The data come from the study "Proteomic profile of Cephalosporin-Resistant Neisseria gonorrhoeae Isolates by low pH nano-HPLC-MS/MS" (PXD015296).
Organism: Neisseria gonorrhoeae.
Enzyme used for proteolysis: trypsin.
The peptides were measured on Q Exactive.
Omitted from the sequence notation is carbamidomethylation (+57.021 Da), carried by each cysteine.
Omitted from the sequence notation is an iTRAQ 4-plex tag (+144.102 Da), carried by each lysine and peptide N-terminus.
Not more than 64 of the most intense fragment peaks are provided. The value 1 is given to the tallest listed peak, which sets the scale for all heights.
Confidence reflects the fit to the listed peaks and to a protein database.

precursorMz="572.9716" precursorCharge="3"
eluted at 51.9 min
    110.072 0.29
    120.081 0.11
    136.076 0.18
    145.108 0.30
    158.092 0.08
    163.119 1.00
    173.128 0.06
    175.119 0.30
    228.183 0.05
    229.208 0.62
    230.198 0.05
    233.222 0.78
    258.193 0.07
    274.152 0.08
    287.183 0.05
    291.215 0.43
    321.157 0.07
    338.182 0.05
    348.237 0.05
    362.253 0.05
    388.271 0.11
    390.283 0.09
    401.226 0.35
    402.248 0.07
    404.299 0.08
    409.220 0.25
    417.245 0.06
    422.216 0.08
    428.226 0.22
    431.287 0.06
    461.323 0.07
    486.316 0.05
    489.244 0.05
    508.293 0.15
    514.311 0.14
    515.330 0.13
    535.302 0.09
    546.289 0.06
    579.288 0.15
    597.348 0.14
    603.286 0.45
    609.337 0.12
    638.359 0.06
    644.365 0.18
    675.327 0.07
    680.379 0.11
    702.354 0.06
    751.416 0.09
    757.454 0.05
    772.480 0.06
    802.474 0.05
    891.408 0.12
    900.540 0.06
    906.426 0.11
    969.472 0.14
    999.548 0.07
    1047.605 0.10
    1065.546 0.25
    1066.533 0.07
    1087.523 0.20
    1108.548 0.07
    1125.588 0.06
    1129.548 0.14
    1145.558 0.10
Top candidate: EASGNVGSNIELINR, 90%
Modified residues: only the fixed ones
Molecular formula: C68[13C]3H121N22[15N]O26
Share of listed intensity explained: 16%
From protein: 4-hydroxy-tetrahydrodipicolinate synthase (dapA, Q5F849)
Protein positions: 162-176
Protein's organism: Neisseria gonorrhoeae
Neutral mass: 1715.893 Da
Peak identities: 145.108 intact tag, 158.092 y1-NH3, 175.119 y1, 274.152 b1, 402.248 y3, 489.244 b4, 515.330 y4, 603.286 b5, 702.354 b6, 757.454 y6